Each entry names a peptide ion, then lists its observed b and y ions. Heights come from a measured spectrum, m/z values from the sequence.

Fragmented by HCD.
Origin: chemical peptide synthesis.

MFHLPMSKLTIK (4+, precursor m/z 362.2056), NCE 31
147.113 [88] (y1) / 208.591 [2] (b3^2) / 237.668 [3] (y4^2) / 260.197 [32] (y2) / 301.715 [4] (y5^2) / 306.521 [21] (y8^3) / 313.660 [2] (b5^2) / 345.231 [12] (y6^2) / 361.245 [63] (y3) / 389.902 [33] (y10^3)
410.752 [18] (y7^2) / 416.175 [100] (b3) / 438.925 [13] (y11^3) / 459.278 [78] (y8^2) / 474.329 [54] (y4) / 515.820 [13] (y9^2) / 584.350 [3] (y10^2) / 602.424 [20] (y5) / 626.312 [10] (b5) / 689.456 [74] (y6)
820.496 [41] (y7) / 917.549 [21] (y8)

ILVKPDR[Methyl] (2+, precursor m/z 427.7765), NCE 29
189.135 [23] (y1) / 227.175 [46] (b2) / 265.158 [12] (y4^2) / 304.162 [1] (y2) / 314.692 [11] (y5^2) / 326.244 [3] (b3) / 371.235 [36] (y6^2) / 401.214 [67] (y3) / 529.309 [49] (y4) / 628.378 [100] (y5)
666.419 [1] (b6) / 741.462 [15] (y6)

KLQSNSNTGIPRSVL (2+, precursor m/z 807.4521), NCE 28
242.186 [9] (b2) / 370.245 [13] (b3) / 457.277 [5] (b4) / 474.303 [4] (y4) / 571.356 [100] (y5) / 648.855 [7] (b12^2) / 658.352 [4] (b6) / 684.440 [5] (y6) / 686.863 [7] (y13^2) / 692.371 [9] (b13^2)
741.905 [33] (b14^2) / 743.405 [6] (y14^2) / 772.395 [3] (b7) / 842.509 [12] (y8) / 873.442 [4] (b8) / 930.464 [3] (b9) / 956.552 [11] (y9) / 1043.548 [50] (b10) / 1157.627 [11] (y11) / 1244.659 [28] (y12)
1372.718 [14] (y13) / 1485.802 [8] (y14)

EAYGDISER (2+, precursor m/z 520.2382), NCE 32
175.119 [12] (y1) / 201.087 [16] (b2) / 304.162 [5] (y2) / 391.194 [41] (y3) / 420.198 [7] (y7^2) / 504.278 [50] (y4) / 619.305 [32] (y5) / 676.326 [100] (y6) / 839.389 [44] (y7) / 910.427 [4] (y8)

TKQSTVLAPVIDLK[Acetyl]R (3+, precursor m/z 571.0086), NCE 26
175.119 [1] (y1) / 230.150 [1] (b2) / 343.713 [3] (y5^2) / 345.224 [3] (y2) / 379.724 [4] (b7^2) / 415.243 [7] (b8^2) / 441.774 [100] (y7^2) / 458.309 [8] (y3) / 463.769 [7] (b9^2) / 477.293 [10] (y8^2)
513.303 [1] (b10^2) / 546.288 [1] (b5) / 573.336 [27] (y4) / 645.357 [13] (b6) / 686.420 [51] (y5) / 758.441 [12] (b7) / 785.488 [16] (y6) / 829.478 [40] (b8) / 882.541 [71] (y7) / 953.578 [6] (y8)
1025.599 [8] (b10)

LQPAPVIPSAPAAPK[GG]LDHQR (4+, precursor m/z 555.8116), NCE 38
175.119 [11] (y1) / 242.150 [36] (b2) / 303.178 [8] (y2) / 339.203 [5] (b3) / 410.240 [12] (b4) / 416.227 [5] (y10^3) / 440.236 [45] (y3) / 455.746 [4] (y6^2) / 501.267 [4] (y13^3) / 504.273 [85] (y7^2)
507.293 [6] (b5) / 539.791 [30] (y8^2) / 555.263 [13] (y4) / 575.310 [5] (y9^2) / 606.361 [24] (b6) / 623.836 [64] (y10^2) / 659.355 [11] (y11^2) / 668.347 [20] (y5) / 702.871 [8] (y12^2) / 719.445 [3] (b7)
751.397 [18] (y13^2) / 910.485 [10] (y6) / 1007.538 [100] (y7) / 1078.575 [24] (y8) / 1149.612 [14] (y9) / 1246.665 [25] (y10) / 1404.734 [3] (y12)

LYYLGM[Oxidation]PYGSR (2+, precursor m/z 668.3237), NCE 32
175.119 [5] (y1) / 262.151 [2] (y2) / 277.155 [100] (b2) / 290.148 [2] (y5^2) / 319.172 [7] (y3) / 363.666 [2] (y6^2) / 440.218 [24] (b3) / 448.718 [2] (y8^2) / 482.236 [3] (y4) / 579.289 [68] (y5)
726.324 [9] (y6) / 783.345 [63] (y7) / 896.429 [30] (y8) / 1059.493 [26] (y9) / 1222.556 [3] (y10)

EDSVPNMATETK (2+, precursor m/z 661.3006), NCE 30
245.077 [7] (b2) / 248.160 [2] (y2) / 332.109 [14] (b3) / 431.177 [2] (b4) / 446.216 [18] (y8^2) / 478.251 [5] (y4) / 549.288 [5] (y5) / 680.328 [4] (y6) / 794.371 [4] (y7) / 891.424 [100] (y8)
990.492 [3] (y9) / 1077.525 [5] (y10)